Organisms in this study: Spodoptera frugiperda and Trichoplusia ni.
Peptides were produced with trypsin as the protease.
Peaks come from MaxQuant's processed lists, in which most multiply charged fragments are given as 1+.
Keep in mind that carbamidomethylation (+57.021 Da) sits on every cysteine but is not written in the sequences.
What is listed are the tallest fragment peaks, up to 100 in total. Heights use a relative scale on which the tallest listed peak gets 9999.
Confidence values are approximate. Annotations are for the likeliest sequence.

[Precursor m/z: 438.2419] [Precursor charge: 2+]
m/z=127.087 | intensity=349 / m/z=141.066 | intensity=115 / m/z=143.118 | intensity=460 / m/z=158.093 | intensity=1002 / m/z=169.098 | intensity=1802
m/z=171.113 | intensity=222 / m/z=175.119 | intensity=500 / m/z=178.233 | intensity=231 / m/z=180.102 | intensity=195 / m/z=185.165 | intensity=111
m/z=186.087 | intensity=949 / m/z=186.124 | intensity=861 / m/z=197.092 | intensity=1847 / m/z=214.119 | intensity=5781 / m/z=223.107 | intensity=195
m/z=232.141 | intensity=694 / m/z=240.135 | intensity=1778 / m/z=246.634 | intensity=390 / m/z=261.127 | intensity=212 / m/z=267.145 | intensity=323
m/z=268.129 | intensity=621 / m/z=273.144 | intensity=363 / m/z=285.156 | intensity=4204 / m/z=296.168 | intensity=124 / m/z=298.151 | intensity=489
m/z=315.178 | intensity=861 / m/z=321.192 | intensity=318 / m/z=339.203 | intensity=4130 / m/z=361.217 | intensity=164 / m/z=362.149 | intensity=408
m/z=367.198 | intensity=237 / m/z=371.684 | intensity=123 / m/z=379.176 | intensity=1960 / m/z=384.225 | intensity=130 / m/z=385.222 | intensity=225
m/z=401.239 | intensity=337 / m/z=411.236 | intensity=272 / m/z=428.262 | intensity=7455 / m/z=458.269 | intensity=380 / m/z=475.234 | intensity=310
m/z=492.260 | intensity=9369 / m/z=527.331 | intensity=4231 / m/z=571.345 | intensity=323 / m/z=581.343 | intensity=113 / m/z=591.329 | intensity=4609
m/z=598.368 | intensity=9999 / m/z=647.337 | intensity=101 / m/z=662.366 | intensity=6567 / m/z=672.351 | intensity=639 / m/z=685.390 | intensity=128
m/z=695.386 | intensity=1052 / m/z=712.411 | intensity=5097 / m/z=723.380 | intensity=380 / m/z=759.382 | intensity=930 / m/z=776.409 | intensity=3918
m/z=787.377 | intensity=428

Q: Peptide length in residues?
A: Residues: 8.

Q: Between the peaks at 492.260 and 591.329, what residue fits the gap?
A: Gap of 99.069 observed, consistent with residue mass 99.068 for valine (V).

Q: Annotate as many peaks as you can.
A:
175.119: y1 +R
232.141: y2 +G
379.176: y3 +M[Oxidation]
492.260: y4 +I
246.634: y4^2
591.329: y5 +V
296.168: y5^2
662.366: y6 +A
776.409: y7 +N
214.119: b2 +VN
285.156: b3 +A
384.225: b4 +V
158.093: y1-17
315.178: y3-64
362.149: y3-17
428.262: y4-64
475.234: y4-17
527.331: y5-64
598.368: y6-64
712.411: y7-64
759.382: y7-17
197.092: b2-17
267.145: b3-18
268.129: b3-17
367.198: b4-17
186.124: a2
143.118: int(AV-28)
171.113: int(AV)
186.087: int(NA)
261.127: int(IM[Oxidation])

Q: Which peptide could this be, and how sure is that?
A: VNAVIM[Oxidation]GR [high]

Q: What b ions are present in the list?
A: b2, b3 and b4.

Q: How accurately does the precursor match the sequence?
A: The calculated value is m/z 438.2420, and the resulting error is -0.3 ppm.

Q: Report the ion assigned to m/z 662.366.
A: It is y6 at m/z 662.366: the last 6 residues (AVIMGR), charge 1+.